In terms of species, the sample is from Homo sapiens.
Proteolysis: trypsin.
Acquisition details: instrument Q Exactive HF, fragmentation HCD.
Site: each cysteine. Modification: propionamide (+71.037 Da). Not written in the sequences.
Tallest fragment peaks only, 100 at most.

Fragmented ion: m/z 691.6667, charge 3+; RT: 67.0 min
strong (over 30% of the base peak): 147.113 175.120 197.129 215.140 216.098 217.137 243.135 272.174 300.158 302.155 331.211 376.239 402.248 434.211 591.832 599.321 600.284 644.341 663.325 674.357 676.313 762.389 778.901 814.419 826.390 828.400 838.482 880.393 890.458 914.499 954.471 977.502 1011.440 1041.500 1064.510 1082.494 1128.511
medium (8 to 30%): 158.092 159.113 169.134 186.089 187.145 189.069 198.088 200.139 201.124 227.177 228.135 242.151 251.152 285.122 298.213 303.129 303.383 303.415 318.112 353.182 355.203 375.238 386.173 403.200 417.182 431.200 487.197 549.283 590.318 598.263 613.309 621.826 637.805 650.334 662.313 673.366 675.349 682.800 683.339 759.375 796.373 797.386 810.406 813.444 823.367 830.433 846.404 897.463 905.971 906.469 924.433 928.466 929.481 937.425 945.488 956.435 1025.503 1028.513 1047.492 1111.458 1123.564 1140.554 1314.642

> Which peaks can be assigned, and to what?
175.120: y1 +R, 331.211: y3 +GV, 402.248: y4 +A, 549.283: y5 +M(ox), 663.325: y6 +N, 826.390: y7 +Y, 1128.511: y10 +SSQ, 243.135: b2 +LE, 300.158: b3 +G, 431.200: b4 +M, 759.375: b7 +LSQ, 846.404: b8 +S, 158.092: y1-NH3, 762.389: y7-CH4SO, 937.425: y8-NH3, 1064.510: y10-CH4SO, 613.309: b6-H2O, 828.400: b8-H2O, 215.140: a2, 403.200: a4, 228.135: int(AGV), 285.122: int(SQS-H2O), 302.155: int(GML), 303.129: int(SQS), 318.112: int(EGM)

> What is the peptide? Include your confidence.
* LEGMLSQSVSSQYNM(ox)AGVR	99%

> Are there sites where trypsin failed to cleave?
Zero.